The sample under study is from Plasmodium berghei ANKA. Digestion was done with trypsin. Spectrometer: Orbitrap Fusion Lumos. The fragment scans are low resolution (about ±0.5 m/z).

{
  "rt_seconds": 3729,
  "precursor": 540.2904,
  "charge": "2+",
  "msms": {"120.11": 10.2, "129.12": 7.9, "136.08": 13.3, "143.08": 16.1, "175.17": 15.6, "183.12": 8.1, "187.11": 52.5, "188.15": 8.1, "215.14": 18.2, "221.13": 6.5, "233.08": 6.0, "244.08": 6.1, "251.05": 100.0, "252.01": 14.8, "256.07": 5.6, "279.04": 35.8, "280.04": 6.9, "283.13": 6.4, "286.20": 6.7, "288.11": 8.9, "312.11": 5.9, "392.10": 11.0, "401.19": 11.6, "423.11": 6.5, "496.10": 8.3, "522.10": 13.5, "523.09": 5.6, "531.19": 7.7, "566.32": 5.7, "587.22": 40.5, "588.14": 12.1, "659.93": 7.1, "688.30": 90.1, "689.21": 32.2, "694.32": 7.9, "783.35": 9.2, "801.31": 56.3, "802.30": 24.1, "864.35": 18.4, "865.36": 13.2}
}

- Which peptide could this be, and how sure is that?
  DYLTGELIR
Confidence in the match: 0.99

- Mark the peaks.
  175.17 y1 +R; 288.11 y2 +I; 401.19 y3 +L; 587.22 y5 +GE; 688.30 y6 +T; 801.31 y7 +L; 279.04 b2 +DY; 392.10 b3 +L; 783.35 y7-H2O; 251.05 a2; 531.19 precursor-H2O++; 136.08 immonium Y; 588.14 y5 isotope; 689.21 y6 isotope; 802.30 y7 isotope

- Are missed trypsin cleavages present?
  Count: 0.